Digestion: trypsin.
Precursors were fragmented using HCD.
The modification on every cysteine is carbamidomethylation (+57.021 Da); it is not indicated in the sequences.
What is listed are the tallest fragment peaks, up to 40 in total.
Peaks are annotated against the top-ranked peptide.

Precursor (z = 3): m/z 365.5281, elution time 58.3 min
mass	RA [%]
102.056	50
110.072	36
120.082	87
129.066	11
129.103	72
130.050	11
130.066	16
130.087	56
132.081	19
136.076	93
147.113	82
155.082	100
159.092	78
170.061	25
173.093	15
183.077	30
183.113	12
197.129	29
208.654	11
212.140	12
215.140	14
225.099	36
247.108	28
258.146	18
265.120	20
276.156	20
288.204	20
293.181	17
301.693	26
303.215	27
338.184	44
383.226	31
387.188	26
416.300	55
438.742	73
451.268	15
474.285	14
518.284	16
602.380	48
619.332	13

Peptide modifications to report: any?
No.

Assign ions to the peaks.
y1: 147.113
y2: 303.215
y3: 416.300
y3^2: 208.654
y4: 602.380
y4^2: 301.693
y5^2: 383.226
y1-H2O: 129.103
y1-NH3: 130.087
y4-NH3^2: 293.181
y6-H2O^2: 438.742
b2-H2O: 183.077
a1: 102.056
a2: 173.093
Y immonium: 136.076
W immonium: 159.092

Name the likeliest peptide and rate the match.
EAEYWLRK
Conf.: 99%
Not ruled out: none in contention

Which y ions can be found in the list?
y1, y2, y3, y4 and y5.

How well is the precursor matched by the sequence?
We calculate m/z 365.5258, so the error is +6.2 ppm.